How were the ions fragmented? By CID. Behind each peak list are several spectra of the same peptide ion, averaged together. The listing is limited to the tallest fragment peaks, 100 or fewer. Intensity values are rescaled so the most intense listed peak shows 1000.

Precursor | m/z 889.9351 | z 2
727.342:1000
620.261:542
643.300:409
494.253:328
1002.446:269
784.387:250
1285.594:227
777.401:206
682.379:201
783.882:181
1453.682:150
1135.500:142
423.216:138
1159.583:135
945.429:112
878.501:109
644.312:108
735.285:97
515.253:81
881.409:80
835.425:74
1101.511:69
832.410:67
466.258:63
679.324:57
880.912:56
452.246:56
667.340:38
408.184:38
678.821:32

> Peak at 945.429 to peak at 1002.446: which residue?
They sit 57.017 apart, and that matches glycine (G) (residue mass 57.021).

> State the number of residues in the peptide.
The peptide has 17 residues.

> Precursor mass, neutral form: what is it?
Mass (neutral) 1777.856 Da, computed as (m/z − 1.00728) × 2.

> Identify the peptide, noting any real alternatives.
DPLPAPSVGPLDPDC(+57.02)TK (confidence 99%)

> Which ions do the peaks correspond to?
408.184  y3
423.216  b4
452.246  int(PAPSV)
466.258  a5
494.253  b5
620.261  y5
643.300  y12^2+
678.821  y13^2+
727.342  y14^2+
735.285  y6
777.401  b8
783.882  y15^2+
784.387  y15^2+ M+1
832.410  y16^2+
880.912  precursor-H2O^2+
881.409  precursor-NH3^2+
945.429  y8
1002.446  y9
1101.511  y10
1159.583  b12
1285.594  y12
1453.682  y14